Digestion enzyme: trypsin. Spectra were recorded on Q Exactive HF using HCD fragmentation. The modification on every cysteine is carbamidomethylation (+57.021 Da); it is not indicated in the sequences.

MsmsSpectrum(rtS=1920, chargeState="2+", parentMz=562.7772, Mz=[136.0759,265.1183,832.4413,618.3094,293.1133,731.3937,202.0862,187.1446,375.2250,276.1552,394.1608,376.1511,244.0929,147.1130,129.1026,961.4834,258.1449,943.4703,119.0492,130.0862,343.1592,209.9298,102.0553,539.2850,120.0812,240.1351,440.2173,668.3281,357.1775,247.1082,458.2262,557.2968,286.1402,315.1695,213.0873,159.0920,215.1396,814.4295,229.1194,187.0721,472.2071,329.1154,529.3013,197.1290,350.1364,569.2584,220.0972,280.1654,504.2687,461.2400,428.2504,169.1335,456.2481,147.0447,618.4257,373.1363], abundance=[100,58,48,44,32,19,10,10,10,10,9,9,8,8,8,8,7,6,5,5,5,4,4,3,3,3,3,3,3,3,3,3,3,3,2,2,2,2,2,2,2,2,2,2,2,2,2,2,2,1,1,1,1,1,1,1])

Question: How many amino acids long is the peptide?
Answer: Residues: 10.

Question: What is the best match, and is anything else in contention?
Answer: YETLGGEVEK (99%)

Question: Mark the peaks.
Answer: y1 147.1130; y2 276.1552; y3 375.2250; y4 504.2687; y6 618.3094; y7 731.3937; y8 832.4413; y9 961.4834; b2 293.1133; b3 394.1608; y1-18 129.1026; y1-17 130.0862; y2-18 258.1449; y8-18 814.4295; y9-18 943.4703; b3-18 376.1511; a2 265.1183; GE internal 187.0721; TL-28 internal 187.1446; TL-18 internal 197.1290; TL internal 215.1396; EV internal 229.1194; GGE internal 244.0929; GEV internal 286.1402; GGEV internal 343.1592; LGGE internal 357.1775; imm E 102.0553; imm Y 136.0759

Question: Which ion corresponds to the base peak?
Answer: The annotation at m/z 136.0759 is imm Y, which stands for the immonium ion of tyrosine.

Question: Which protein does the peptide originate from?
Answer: Tellurite associated resistance protein (CD630_16390, Q186J3), residues 140 to 149.